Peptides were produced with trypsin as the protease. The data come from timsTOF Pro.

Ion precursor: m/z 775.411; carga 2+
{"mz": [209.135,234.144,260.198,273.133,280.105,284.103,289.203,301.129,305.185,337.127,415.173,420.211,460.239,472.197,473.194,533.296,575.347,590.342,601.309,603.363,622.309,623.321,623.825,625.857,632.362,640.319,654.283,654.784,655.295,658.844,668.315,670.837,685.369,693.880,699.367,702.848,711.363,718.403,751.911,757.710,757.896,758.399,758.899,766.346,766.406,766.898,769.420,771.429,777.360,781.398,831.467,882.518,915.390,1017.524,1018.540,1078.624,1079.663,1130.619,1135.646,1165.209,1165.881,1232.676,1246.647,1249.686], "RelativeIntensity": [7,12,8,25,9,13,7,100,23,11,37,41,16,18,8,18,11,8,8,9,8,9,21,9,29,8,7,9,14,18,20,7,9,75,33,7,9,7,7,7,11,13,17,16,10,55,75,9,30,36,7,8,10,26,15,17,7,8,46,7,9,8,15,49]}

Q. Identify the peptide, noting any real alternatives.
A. YHNGPVIHVLDASK
Estimated confidence: 0.99

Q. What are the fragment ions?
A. 234.144 (y2) | 305.185 (y3) | 420.211 (y4) | 533.296 (y5) | 632.362 (y6) | 769.420 (y7) | 1078.624 (y10) | 1135.646 (y11) | 1249.686 (y12) | 693.880 (y13^2+) | 301.129 (b2) | 415.173 (b3) | 472.197 (b4) | 668.315 (b6) | 781.398 (b7) | 1017.524 (b9) | 1130.619 (b10) | 623.321 (b11^2+) | 658.844 (b12^2+) | 1232.676 (y12-NH3) | 685.369 (y13-NH3^2+) | 273.133 (a2) | 640.319 (a6) | 766.406 (precursor-H2O^2+) | 766.898 (precursor-NH3^2+)

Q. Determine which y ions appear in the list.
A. y2, y3, y4, y5, y6, y7, y10, y11, y12 and y13.

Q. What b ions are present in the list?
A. b2, b3, b4, b6, b7, b9, b10, b11 and b12.